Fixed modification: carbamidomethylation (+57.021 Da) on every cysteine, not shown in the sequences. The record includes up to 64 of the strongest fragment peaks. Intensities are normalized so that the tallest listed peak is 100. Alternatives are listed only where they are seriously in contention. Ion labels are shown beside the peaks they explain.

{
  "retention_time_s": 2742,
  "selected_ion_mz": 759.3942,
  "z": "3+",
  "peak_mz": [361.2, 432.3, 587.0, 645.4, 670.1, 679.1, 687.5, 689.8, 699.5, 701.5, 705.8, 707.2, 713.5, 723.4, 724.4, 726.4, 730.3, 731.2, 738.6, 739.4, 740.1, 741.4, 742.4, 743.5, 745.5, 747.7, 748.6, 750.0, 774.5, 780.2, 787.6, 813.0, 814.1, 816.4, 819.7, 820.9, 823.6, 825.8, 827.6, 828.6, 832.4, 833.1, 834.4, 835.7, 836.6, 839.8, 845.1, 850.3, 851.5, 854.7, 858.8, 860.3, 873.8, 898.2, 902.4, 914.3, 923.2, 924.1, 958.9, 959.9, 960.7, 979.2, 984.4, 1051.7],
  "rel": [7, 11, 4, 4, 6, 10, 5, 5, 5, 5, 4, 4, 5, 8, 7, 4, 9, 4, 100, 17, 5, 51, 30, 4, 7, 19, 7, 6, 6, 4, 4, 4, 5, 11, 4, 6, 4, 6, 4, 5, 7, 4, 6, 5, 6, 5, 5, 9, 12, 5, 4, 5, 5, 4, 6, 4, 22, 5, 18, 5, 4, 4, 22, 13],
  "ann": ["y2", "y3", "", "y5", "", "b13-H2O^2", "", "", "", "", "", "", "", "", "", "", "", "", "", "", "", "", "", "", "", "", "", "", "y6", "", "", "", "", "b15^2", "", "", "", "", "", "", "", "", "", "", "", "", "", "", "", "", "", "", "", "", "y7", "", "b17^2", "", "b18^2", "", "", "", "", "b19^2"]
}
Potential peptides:
1. QLVFATLQEAATTQENVAWR (good, 90%)
Formula: C101H158N28O32
Theoretical neutral mass: 2275.1597 Da
Precursor mass error: +0.5 ppm
Bonds covered: 6 of 19
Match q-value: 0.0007
From protein: Ubiquinol-cytochrome-c reductase complex assembly factor 3 (UQCC3, F6Z6U5)
Protein positions: 58-77
Protein's organism: Equus caballus
Observed mass: 2275.161 Da

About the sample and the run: The sample was prepared from Equus caballus. Peptides were produced with trypsin as the protease. Spectra were acquired on Orbitrap Fusion. Expect fragment mass errors of up to 0.5 m/z.